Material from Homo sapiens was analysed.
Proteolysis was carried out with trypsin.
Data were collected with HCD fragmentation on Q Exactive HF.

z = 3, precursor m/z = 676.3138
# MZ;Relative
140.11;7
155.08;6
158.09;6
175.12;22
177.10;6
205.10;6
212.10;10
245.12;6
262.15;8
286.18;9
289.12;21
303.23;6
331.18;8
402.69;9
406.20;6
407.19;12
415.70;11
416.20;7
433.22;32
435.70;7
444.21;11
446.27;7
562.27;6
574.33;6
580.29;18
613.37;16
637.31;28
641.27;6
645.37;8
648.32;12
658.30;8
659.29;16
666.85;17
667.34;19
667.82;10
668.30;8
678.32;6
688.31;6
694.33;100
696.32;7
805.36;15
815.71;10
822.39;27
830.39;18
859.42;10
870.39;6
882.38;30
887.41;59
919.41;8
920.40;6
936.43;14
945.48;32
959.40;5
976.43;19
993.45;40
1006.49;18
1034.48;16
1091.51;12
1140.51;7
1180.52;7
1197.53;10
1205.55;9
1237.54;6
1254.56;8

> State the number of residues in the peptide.
21 residues in total.

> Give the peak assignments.
175.12: y1 +R | 262.15: y2 +S | 433.22: y4 +GN | 580.29: y5 +F | 637.31: y6 +G | 694.33: y7 +G | 822.39: y8 +Q | 936.43: y9 +N | 993.45: y10 +G | 1197.53: y12 +GF | 1254.56: y13 +G | 830.39: b9 | 415.70: b9++ | 887.41: b10 +G | 444.21: b10++ | 1034.48: b11 +F | 1091.51: b12 +G | 1205.55: b13 +N | 158.09: y1-NH3 | 245.12: y2-NH3 | 805.36: y8-NH3 | 402.69: y8-H2O++ | 919.41: y9-NH3 | 976.43: y10-NH3 | 1180.52: y12-NH3 | 1237.54: y13-NH3 | 658.30: b7-H2O | 659.29: b7-NH3 | 407.19: b9-NH3++ | 870.39: b10-NH3 | 435.70: b10-NH3++ | 859.42: a10 | 1006.49: a11 | 155.08: int PG | 177.10: int FG-CO | 205.10: int FG | 212.10: int NP | 416.20: int PGGFG

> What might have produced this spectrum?
SGRFGGNPGGFGNQGGFGNSR (99%)

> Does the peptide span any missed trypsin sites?
After R3; 1 in total.

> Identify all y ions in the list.
y1, y2, y4, y5, y6, y7, y8, y9, y10, y12 and y13.

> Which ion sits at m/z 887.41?
The m/z 887.41 peak is b10, meaning the first 10 residues (SGRFGGNPGG), charge 1+.